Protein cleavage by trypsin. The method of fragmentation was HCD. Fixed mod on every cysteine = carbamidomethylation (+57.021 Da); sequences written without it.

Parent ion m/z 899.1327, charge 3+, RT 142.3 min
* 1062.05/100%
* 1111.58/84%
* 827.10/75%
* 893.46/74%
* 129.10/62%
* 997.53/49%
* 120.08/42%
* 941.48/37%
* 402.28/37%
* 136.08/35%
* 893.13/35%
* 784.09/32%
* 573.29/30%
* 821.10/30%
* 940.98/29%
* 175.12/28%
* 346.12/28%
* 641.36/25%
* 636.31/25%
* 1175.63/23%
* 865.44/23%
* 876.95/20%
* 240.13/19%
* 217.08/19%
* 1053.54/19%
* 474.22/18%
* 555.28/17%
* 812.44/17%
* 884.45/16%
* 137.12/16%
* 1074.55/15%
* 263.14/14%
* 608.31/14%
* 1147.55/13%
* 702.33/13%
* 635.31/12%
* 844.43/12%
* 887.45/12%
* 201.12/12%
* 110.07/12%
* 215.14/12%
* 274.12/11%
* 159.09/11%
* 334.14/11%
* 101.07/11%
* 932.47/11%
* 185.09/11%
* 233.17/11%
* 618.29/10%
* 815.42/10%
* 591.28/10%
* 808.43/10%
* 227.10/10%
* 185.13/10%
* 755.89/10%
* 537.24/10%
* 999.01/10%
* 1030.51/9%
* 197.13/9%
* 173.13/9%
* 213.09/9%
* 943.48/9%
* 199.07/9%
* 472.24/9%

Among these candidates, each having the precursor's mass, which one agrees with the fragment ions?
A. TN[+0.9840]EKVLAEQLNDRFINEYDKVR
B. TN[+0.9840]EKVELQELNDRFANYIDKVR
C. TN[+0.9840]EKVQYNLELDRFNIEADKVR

TN[+0.9840]EKVELQELNDRFANYIDKVR (B). Series b and y, matched ions: 10 for A, 20 for B and 10 for C.

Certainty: confident
Annotation:
imm Q: 101.07
imm F: 120.08
imm Y: 136.08
y1: 175.12
b2-H2O: 199.07
b2: 217.08
b3: 346.12
y3: 402.28
b8++: 472.24
b4: 474.22
b5-H2O: 555.28
b5: 573.29
y10++: 641.36
b6: 702.33
y12++: 755.89
y19+++: 784.09
y13++: 812.44
b7: 815.42
y20+++: 827.10
y21+++: 865.44
y14++: 876.95
precursor-H2O+++: 893.13
precursor-NH3+++: 893.46
y15-NH3++: 932.47
y15++: 940.98
y15++ 13C: 941.48
b8: 943.48
y16++: 997.53
y17-NH3++: 1053.54
y17++: 1062.05
y18++: 1111.58
b19++: 1147.55
y19++: 1175.63